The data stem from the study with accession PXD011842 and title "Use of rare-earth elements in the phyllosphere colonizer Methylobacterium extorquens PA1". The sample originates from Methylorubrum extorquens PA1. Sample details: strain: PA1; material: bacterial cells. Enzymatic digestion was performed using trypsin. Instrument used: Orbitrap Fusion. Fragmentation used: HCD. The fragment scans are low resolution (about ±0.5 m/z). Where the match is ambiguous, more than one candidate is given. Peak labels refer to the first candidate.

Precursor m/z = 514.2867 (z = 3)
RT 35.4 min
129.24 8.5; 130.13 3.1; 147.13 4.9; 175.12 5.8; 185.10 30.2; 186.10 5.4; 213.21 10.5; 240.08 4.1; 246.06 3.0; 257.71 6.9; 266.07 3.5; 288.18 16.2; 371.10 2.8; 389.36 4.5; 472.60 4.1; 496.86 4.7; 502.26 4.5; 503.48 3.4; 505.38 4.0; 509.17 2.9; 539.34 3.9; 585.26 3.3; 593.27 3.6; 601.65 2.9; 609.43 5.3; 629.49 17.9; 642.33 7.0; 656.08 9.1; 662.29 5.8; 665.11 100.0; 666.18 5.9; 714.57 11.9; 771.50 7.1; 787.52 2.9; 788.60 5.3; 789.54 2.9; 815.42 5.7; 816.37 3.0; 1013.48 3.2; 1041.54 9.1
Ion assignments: 175.12: y1 +R, 288.18: y2 +L, 257.71: y4++ +PE, 585.26: y5 +A, 771.50: y7 +SV, 472.60: y9++ +GD, 629.49: y12++ +GTR, 665.11: y13++ +A, 714.57: y14++ +V, 213.21: b2 +LV, 656.08: y13-H2O++, 185.10: a2
What it could be: {"LVAGTRGDSVAPELR": 0.99}
PTMs: none
Calculated monoisotopic mass: 1539.8369 Da
Cleavages seen: 9 of 14
From protein: AAA family ATPase (BK022_25180, A0A1S1P0Q3)
Protein positions: 241-255
Taxon: Methylorubrum extorquens
Neutral mass: 1539.838 Da
Stretches of unproven order: G4-R6, G7-D8, S9-V10, P12-E13